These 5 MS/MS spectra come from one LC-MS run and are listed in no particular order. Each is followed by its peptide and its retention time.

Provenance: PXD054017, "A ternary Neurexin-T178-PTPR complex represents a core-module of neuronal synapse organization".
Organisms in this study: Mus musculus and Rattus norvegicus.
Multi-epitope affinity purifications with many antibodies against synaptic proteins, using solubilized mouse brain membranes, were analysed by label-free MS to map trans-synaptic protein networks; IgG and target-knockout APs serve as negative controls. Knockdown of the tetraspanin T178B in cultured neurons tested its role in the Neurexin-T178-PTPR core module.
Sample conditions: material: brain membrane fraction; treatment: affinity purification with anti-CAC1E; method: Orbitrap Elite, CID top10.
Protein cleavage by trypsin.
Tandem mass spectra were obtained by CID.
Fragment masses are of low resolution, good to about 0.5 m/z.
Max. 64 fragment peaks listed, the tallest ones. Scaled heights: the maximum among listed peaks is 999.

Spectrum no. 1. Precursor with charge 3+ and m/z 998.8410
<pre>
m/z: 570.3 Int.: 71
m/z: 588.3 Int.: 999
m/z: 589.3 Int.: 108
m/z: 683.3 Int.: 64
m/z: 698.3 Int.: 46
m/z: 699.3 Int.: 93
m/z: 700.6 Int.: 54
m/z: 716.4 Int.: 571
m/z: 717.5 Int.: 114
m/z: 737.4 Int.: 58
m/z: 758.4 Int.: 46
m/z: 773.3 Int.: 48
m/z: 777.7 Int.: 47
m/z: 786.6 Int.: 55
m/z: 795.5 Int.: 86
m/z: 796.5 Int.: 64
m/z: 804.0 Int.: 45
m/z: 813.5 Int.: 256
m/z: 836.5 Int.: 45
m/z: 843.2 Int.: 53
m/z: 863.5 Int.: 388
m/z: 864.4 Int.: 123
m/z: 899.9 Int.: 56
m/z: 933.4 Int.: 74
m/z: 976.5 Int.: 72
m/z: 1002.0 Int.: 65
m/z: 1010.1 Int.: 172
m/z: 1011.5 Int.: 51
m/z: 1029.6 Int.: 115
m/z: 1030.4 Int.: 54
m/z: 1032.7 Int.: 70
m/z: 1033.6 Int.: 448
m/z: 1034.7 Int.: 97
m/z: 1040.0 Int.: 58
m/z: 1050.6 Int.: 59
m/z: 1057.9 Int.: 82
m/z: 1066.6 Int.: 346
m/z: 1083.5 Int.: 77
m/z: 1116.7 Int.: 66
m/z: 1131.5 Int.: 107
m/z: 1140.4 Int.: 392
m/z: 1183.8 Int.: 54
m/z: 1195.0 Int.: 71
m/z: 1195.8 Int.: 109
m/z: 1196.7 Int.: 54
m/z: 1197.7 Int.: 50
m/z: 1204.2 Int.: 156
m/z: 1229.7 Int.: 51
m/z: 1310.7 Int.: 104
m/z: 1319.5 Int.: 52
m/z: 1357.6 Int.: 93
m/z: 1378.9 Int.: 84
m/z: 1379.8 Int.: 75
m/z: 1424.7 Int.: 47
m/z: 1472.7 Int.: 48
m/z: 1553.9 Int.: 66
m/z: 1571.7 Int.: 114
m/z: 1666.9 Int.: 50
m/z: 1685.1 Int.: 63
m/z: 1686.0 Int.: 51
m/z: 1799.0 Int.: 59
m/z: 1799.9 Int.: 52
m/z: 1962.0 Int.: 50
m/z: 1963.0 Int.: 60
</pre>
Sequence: QQVLC[Carbamidomethyl]ALSESLQDVLNYGLFQPATSGR
ID confidence: confident, 99%
Not ruled out: nothing close
Peak labels:
ion	m/z
y6	588.3
y7	716.4
y10	1033.6
b20++	1140.4
y8	863.5
b19++	1066.6
b7	813.5
b18++	1010.1
b21++	1204.2
y8 13C	864.4
b9	1029.6
y7 13C	717.5
b14	1571.7
y6 13C	589.3
b20-H2O++ or b20-NH3++	1131.5
y12	1310.7
y10 13C	1034.7
y7-NH3	699.3
b12	1357.6
b7-H2O	795.5
b19-H2O++ or b19-NH3++	1057.9
y9	976.5
y6-H2O	570.3
b10	1116.7
b6-NH3	683.3
b17 13C	1963.0
b16	1799.0
b16++	899.9
b14++	786.6
b9 13C	1030.4
y22++	1183.8
b15++	843.2
b16 13C	1799.9
b11	1229.7
b9-H2O	1011.5
b17	1962.0
b15-H2O	1666.9
b13	1472.7
y26-H2O++	1424.7
y7-H2O	698.3
Elution time: 74.6 minutes

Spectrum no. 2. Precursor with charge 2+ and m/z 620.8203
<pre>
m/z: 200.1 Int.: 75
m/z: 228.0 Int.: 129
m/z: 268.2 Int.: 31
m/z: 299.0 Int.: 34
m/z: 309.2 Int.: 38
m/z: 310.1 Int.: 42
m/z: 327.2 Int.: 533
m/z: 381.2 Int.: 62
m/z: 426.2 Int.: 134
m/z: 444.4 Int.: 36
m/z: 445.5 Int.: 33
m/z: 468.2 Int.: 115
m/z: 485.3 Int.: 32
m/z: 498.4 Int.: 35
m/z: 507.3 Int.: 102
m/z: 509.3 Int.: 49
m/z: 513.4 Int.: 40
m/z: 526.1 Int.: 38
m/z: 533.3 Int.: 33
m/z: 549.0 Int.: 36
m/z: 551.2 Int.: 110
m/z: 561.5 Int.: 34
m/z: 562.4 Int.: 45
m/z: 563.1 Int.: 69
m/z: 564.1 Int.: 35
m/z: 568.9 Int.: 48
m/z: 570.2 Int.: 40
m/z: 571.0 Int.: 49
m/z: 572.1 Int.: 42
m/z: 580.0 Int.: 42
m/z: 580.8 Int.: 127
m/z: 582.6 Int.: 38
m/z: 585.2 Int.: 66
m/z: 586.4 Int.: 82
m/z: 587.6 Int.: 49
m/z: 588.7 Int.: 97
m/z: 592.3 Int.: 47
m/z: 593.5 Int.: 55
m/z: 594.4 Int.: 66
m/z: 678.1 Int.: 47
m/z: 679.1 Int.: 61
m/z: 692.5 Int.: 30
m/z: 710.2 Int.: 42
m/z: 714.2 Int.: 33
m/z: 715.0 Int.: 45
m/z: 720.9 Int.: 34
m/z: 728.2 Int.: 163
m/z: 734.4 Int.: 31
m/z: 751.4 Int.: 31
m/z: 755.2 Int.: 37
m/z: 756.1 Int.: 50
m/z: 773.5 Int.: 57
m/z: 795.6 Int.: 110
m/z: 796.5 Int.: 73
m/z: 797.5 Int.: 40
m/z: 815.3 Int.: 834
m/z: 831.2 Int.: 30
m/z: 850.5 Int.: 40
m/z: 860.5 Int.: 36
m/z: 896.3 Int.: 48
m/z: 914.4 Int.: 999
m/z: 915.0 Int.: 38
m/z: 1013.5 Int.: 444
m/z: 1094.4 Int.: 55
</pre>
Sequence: NLVVSLM[Oxidation]SSM[Oxidation]K
ID confidence: confident, 98%
Not ruled out: nothing close
Peak labels:
ion	m/z
y8	914.4
y7	815.3
b3	327.2
y9	1013.5
y6	728.2
b4	426.2
b2	228.0
y4	468.2
y9++	507.3
a2	200.1
y3	381.2
b7	773.5
b10	1094.4
y8-H2O	896.3
y6-H2O	710.2
b3-NH3	310.1
b5	513.4
b3-H2O	309.2
b8	860.5
a5	485.3
Elution time: 42.9 minutes

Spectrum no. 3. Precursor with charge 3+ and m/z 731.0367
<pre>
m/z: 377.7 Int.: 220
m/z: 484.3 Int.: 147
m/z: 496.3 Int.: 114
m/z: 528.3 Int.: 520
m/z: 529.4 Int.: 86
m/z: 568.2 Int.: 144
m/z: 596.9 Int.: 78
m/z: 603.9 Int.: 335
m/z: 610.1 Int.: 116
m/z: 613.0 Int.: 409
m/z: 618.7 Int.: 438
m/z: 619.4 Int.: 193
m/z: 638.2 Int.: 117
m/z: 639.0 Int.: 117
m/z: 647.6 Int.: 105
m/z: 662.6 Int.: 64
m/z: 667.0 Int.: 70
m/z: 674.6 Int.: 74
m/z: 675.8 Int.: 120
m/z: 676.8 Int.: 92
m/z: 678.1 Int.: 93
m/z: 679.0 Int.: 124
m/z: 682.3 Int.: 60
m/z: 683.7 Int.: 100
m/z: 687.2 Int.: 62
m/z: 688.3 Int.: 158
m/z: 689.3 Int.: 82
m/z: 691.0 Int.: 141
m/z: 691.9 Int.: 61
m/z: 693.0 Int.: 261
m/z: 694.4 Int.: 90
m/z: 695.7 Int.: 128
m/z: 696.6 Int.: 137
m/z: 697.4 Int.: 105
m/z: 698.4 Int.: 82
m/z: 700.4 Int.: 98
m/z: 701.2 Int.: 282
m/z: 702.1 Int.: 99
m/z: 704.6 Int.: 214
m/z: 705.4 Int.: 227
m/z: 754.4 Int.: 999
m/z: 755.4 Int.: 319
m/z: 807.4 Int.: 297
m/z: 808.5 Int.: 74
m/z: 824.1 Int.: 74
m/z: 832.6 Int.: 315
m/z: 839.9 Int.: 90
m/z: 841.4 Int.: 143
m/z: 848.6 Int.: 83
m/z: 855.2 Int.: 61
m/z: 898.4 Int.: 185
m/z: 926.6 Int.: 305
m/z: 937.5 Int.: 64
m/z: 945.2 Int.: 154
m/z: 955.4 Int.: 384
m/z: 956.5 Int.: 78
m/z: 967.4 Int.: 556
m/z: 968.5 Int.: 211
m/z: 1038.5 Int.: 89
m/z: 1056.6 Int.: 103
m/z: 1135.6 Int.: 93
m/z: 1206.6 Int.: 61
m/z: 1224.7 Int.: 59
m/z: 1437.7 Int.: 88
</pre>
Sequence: RLPEPTLC[Carbamidomethyl]PATGGSPEPGAAGR
ID confidence: confident, 99%
Not ruled out: nothing close
Peak labels:
ion	m/z
y8	754.4
b8	967.4
y6	528.3
b11++	618.7
y14++	613.0
y11	955.4
y14-H2O++	603.9
y8 13C	755.4
b16++	832.6
b7	807.4
y15++	693.0
y8++	377.7
b8 13C	968.5
y10	898.4
b19++	945.2
b8++	484.3
b10++	568.2
y9	841.4
b13++	675.8
b4	496.3
b12++	647.6
y12	1056.6
b10	1135.6
b6	694.4
y12-H2O	1038.5
b14	1437.7
y6 13C	529.4
y18++	848.6
y11 13C	956.5
b7 13C	808.5
b13-H2O++	667.0
y11-H2O	937.5
y14-H2O	1206.6
y14	1224.7
Elution time: 42.2 minutes

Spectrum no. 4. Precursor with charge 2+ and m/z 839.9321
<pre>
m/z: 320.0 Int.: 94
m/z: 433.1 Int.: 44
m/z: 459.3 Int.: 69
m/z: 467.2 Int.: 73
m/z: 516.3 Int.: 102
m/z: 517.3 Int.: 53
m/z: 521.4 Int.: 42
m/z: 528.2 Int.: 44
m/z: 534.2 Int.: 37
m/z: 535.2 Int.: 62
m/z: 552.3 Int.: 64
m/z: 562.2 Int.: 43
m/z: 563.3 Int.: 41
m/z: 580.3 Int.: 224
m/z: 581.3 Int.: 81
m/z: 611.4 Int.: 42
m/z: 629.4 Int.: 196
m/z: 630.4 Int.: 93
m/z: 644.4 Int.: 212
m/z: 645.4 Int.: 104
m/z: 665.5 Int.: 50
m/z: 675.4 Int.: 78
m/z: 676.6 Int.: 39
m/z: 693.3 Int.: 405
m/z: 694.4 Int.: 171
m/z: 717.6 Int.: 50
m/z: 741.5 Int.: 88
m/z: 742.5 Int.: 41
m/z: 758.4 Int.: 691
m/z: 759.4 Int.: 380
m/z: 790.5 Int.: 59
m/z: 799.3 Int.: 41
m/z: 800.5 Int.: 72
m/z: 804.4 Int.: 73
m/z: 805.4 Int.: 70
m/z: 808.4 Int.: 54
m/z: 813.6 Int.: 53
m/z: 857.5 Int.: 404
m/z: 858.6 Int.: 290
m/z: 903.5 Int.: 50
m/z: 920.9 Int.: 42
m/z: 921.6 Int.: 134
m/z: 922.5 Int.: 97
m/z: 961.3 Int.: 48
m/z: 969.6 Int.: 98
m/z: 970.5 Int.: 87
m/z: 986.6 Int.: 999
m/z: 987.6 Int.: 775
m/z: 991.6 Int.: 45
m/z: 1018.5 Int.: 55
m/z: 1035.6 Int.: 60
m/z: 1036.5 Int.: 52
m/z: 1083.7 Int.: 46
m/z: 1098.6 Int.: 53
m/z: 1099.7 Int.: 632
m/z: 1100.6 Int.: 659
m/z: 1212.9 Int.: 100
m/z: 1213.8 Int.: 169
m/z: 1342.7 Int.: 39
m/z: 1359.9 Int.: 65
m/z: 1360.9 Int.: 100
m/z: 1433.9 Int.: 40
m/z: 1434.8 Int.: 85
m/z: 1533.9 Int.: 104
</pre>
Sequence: M[Oxidation]GDFLIEVNGQNVVK
ID confidence: confident, 99%
Not ruled out: nothing close
Peak labels:
ion	m/z
y9	986.6
y9 13C	987.6
y7	758.4
y10	1099.7
b6	693.3
y8	857.5
y7 13C	759.4
b5	580.3
y6	644.4
b6 13C	694.4
b8	921.6
y6 13C	645.4
y11	1212.9
y9-NH3	969.6
b8 13C	922.5
b3	320.0
y7-NH3	741.5
b5 13C	581.3
b6-H2O	675.4
b4	467.2
b7-H2O	804.4
y4	459.3
y12	1359.9
a5	552.3
b9	1035.6
b9-NH3	1018.5
a6	665.5
b8-H2O	903.5
b5-H2O	562.2
y7-NH3 13C	742.5
y12-NH3	1342.7
Elution time: 56.7 minutes

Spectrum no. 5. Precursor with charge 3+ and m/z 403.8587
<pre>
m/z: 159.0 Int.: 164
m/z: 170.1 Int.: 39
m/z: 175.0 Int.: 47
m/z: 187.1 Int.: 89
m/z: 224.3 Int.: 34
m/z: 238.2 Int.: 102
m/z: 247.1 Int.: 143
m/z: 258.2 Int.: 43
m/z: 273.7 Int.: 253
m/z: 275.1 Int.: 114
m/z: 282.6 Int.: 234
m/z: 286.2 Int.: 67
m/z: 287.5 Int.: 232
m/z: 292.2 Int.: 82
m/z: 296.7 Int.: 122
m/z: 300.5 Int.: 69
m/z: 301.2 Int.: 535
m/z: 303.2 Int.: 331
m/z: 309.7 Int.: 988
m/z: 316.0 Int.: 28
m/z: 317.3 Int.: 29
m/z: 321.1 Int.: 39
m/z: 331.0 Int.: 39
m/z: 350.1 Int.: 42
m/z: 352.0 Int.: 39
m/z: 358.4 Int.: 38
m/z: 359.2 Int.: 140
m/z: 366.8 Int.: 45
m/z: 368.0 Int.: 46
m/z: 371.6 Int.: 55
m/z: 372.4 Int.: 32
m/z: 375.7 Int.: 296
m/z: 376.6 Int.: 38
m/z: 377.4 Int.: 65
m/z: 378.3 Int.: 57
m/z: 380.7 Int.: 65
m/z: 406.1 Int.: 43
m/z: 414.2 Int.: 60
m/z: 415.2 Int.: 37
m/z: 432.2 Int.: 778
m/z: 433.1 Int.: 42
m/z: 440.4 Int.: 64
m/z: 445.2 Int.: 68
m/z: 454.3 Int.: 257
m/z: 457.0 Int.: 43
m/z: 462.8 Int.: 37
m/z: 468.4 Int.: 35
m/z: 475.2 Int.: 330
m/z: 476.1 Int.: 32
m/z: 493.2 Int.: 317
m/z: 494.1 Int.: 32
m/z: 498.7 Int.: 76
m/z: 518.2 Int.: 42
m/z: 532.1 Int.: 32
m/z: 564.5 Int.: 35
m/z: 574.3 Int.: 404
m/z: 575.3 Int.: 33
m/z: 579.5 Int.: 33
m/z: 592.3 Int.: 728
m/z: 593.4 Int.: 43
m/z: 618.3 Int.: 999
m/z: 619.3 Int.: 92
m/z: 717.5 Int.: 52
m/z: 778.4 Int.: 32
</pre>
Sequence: HHMSVWEQR
ID confidence: confident, 99%
Not ruled out: nothing close
Peak labels:
ion	m/z
y4	618.3
y4++	309.7
y3	432.2
b5	592.3
b5-H2O	574.3
y2	303.2
b4-H2O	475.2
b4	493.2
b7++	454.3
immonium W	159.0
b4++ or a2	247.1
y5++	359.2
b5++	296.7
b2	275.1
b4-H2O++	238.2
y4 13C	619.3
y2-NH3	286.2
y3-H2O	414.2
y5	717.5
y1	175.0
b5 13C	593.4
b3	406.1
y3 13C	433.1
y7++	468.4
b5-H2O 13C	575.3
b6	778.4
b4-H2O 13C	476.1
b4 13C	494.1
Elution time: 27.2 minutes